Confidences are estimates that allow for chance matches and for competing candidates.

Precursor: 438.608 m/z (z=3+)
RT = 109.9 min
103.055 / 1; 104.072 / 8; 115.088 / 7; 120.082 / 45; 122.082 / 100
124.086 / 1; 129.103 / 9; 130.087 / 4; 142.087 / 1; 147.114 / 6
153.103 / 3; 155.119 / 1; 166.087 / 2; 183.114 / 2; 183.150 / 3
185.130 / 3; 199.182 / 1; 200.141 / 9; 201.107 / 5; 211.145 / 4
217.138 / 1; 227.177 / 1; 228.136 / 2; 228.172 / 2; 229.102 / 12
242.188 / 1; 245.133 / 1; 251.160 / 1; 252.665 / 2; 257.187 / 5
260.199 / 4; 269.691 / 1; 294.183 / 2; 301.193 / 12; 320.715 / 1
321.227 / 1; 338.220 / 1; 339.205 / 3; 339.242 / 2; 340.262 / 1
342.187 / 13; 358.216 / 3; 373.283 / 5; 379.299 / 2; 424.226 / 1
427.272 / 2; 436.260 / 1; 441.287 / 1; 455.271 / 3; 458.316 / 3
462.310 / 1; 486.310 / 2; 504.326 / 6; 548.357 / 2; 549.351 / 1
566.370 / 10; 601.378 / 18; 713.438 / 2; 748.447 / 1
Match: NLKPLFPMLLK
Assignment confidence: very strong
Modified residues: none; Molecular formula: C64H108N14O13S; Monoisotopic mass: 1312.7941 Da; Bond coverage: 7 of 10
Annotated peaks:
* 120.082 = immonium F
* 601.378 = y5
* 342.187 = internal PML
* 301.193 = y5++
* 566.370 = b5
* 200.141 = a2
* 129.103 = y1-H2O
* 504.326 = y4
* 147.114 = y1
* 373.283 = y3
* 130.087 = y1-NH3
* 260.199 = y2
* 339.205 = b3-NH3
* 455.271 = internal PLFP
* 358.216 = internal PLF
* 486.310 = y4-H2O
* 228.136 = b2
* 339.242 = internal LKP
* 252.665 = y4++
* 548.357 = b5-H2O
* 713.438 = b6
* 748.447 = y6
* 242.188 = y2-H2O
* 436.260 = b4-NH3
* 338.220 = b3-H2O

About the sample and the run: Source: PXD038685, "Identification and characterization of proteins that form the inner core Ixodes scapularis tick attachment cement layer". The study's record names Ixodes scapularis and Oryctolagus cuniculus. Sample details: extract: urea protein extract, trypsin digest. Enzyme: trypsin. The instrument used was Q Exactive HF.